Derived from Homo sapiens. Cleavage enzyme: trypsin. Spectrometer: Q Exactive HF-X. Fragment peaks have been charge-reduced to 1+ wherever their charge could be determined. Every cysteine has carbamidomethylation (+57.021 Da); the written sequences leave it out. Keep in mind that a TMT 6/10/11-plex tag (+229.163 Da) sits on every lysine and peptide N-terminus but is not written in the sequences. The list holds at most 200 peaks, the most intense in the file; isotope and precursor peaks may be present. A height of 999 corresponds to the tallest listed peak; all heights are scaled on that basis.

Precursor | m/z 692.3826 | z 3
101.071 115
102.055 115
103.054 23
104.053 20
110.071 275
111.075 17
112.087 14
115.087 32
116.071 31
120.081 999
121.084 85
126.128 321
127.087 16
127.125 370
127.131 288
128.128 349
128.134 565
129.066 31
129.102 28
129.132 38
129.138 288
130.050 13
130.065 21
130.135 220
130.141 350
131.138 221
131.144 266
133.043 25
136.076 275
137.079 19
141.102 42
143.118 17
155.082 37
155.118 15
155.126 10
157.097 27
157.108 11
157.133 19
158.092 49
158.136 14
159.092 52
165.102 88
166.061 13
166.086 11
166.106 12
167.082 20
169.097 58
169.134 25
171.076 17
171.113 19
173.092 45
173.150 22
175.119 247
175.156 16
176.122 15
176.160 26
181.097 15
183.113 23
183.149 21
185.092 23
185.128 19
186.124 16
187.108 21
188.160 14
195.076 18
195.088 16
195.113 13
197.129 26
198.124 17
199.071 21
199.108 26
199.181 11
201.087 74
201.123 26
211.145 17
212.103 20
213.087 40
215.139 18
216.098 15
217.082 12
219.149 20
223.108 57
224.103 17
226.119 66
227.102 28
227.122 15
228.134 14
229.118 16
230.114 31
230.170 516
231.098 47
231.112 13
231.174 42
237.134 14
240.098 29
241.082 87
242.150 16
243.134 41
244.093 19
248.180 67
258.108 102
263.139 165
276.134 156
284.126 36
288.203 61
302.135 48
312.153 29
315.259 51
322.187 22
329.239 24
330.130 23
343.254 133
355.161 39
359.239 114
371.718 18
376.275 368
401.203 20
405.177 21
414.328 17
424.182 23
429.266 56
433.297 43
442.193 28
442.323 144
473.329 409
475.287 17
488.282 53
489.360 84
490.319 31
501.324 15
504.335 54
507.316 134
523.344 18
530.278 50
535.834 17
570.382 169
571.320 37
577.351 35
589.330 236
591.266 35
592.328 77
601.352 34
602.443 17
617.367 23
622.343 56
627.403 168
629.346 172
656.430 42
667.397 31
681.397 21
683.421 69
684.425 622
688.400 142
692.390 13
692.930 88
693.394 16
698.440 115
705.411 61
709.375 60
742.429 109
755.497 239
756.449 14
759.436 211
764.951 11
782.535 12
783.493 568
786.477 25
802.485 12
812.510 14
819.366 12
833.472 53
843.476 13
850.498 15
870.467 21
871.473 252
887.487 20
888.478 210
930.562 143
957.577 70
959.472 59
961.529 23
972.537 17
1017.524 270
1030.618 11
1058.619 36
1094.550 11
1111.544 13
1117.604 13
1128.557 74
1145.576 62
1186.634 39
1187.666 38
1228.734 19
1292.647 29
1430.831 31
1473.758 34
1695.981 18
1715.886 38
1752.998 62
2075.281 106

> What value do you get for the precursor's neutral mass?
Subtract 1.00728 from the m/z and multiply the result by 3: 2074.126 Da.

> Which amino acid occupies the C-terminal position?
That is arginine (R).

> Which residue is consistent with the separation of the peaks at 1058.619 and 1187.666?
The gap is 129.047, which matches glutamate (E), residue mass 129.043.

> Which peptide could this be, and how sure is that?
{"LVQGGVFQEEAVTEALR": "99%"}

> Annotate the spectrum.
120.081 -> Imm-F, 684.425 -> b5, 783.493 -> b6, 128.134 -> tag reporter, 230.170 -> tag ion, 127.125 -> tag reporter, 130.141 -> tag reporter, 128.128 -> tag reporter, 126.128 -> tag reporter, 127.131 -> tag reporter, 129.138 -> tag reporter, 1017.524 -> y9, 131.144 -> tag reporter, 175.119 -> y1, 755.497 -> a6, 589.330 -> y5, 131.138 -> tag reporter, 130.135 -> tag reporter, 759.436 -> y7, 888.478 -> y8, 570.382 -> b3, 627.403 -> b4, 276.134 -> internal-FQ, 442.323 -> b2, 930.562 -> b7, 688.400 -> y6, 343.254 -> b1, 102.055 -> Imm-E, 101.071 -> Imm-Q, 359.239 -> y3, 258.108 -> internal-QE, 121.084 -> Imm-F 13C, 1128.557 -> y10-NH3, 201.087 -> internal-EA, 1145.576 -> y10, 288.203 -> y2, 488.282 -> y4, 315.259 -> a1, 158.092 -> y1-NH3, 302.135 -> internal-TEA, 231.098 -> internal-TE, 173.092 -> internal-EA-CO, 231.174 -> tag ion 13C, 656.430 -> a5, 213.087 -> internal-TE-H2O, 129.132 -> tag reporter, 1187.666 -> b9, 571.320 -> y5-H2O, 1058.619 -> b8, 284.126 -> internal-TEA-H2O, 667.397 -> b5-NH3, 230.114 -> internal-QE-CO, 240.098 -> internal-QE-H2O, 1292.647 -> y11, 129.102 -> internal-GV-CO, 157.097 -> internal-GV, 201.123 -> internal-VT, 183.113 -> internal-VT-H2O, 330.130 -> internal-EEA, 405.177 -> internal-FQE, 870.467 -> y8-H2O, 401.203 -> internal-EAVT, 185.128 -> internal-AL, 171.113 -> internal-AV, 157.133 -> internal-AL-CO, 143.118 -> internal-AV-CO, 414.328 -> a2, 176.122 -> y1 13C, 228.134 -> internal-VQ, 112.087 -> Imm-R-NH3, 157.108 -> y1-H2O, 1030.618 -> a8

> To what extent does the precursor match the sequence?
The expected m/z is 692.3827, making the error -0.1 ppm.

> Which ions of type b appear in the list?
b1, b2, b3, b4, b5, b6, b7, b8 and b9.

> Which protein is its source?
5-oxoprolinase (OPLAH, O14841), residues 886 to 902.

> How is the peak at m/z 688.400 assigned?
At m/z 688.400: y6, corresponding to the last 6 residues (VTEALR), charge 1+.